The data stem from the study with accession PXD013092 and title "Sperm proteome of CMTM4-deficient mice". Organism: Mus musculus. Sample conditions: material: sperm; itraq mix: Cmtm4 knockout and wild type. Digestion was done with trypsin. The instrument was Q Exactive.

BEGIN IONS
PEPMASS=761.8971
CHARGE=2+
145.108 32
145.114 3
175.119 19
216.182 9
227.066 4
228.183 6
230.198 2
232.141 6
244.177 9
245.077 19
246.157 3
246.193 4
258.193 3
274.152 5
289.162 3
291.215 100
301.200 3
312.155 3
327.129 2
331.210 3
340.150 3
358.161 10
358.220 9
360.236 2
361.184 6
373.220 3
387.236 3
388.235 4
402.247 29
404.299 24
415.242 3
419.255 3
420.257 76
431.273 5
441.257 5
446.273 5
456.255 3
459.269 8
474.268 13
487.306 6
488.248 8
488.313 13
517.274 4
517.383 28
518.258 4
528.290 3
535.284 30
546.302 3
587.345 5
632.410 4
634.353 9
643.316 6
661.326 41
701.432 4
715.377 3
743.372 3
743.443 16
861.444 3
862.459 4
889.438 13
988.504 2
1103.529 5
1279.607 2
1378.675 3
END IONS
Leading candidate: [+144.1021]-VGGTSDVEVN[+0.9840]EK[+144.1021]
Chance of being right: 0.99
PTMs: an iTRAQ 4-plex tag on the N-terminus, deamidation on N10 and an iTRAQ 4-plex tag on K12; Explained intensity: 65%; Bonds covered: 10 of 11; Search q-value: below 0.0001; Protein: 60 kDa heat shock protein, mitochondrial (Hspd1, P63038); Organism: Mus musculus; Measured neutral mass: 1521.780 Da; Residues the ladder does not order: V7-E8
Fragment annotation:
cleaved tag 145.108
a1 216.182
int(N[+0.9840]E-18) 227.066
b1 244.177
int(N[+0.9840]E) 245.077
y1 291.215
b2 301.200
b3 358.220
y2-18 402.247
y2 420.257
a4 431.273
b4-18 441.257
b4 459.269
y3-18 517.274
y3-17 518.258
b5-18 528.290
y3 535.284
b5 546.302
y4 634.353
b6-18 643.316
b6 661.326
a8 861.444
y6 862.459
b8 889.438
b9 988.504
b10 1103.529
y11 1279.607